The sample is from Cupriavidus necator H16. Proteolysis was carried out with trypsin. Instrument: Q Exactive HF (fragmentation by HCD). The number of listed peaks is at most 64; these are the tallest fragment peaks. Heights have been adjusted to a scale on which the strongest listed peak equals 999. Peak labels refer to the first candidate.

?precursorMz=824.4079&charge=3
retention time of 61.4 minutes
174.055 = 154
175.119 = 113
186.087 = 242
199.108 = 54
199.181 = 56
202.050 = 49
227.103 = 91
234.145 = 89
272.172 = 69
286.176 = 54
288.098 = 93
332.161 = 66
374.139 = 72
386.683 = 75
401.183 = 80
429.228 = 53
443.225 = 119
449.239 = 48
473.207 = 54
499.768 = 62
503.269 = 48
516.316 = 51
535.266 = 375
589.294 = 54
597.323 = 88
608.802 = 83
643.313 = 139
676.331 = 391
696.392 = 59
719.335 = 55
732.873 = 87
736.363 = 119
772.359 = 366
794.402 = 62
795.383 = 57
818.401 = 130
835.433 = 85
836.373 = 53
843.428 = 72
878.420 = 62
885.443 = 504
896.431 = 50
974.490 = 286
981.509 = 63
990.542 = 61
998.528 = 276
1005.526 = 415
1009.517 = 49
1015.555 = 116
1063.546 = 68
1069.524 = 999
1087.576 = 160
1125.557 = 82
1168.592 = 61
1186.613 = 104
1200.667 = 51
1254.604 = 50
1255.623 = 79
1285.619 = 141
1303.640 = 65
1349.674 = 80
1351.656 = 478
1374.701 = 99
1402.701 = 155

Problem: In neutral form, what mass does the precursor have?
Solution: The m/z less the proton mass (1.00728), all multiplied by 3, is 2470.202 Da.

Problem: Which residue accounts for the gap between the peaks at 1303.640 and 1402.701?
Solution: With a residue mass of 99.068, valine (V) matches the gap of 99.061.

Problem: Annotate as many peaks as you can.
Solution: 234.145 is y(2) +SK, 597.323 is y(5) +SYL, 696.392 is y(6) +V, 843.428 is y(7) +M[Oxidation], 1069.524 is y(9) +PE, 535.266 is y(9)^2, 1168.592 is y(10) +V, 1255.623 is y(11) +S, 772.359 is b(7), 386.683 is b(7)^2, 885.443 is b(8) +L, 443.225 is b(8)^2, 998.528 is b(9) +I, 499.768 is b(9)^2, 608.802 is b(10)^2 +W[Dioxidation], 1303.640 is b(11) +S, 1402.701 is b(12) +V, 1005.526 is y(9)-CH4SO, 503.269 is y(9)-CH4SO^2, 981.509 is b(9)-NH3, 1285.619 is b(11)-H2O, 643.313 is b(11)-H2O^2, 1374.701 is a(12), 818.401 is precursor-H2O^3, 199.108 is internal PE-CO, 227.103 is internal PE, 332.161 is internal IW[Dioxidation], 374.139 is internal PEM[Oxidation], 473.207 is internal VPEM[Oxidation]

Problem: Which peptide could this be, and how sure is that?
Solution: {"QRGDLSDLIW[Dioxidation]SVPEM[Oxidation]VSYLSK": "high, 90%"}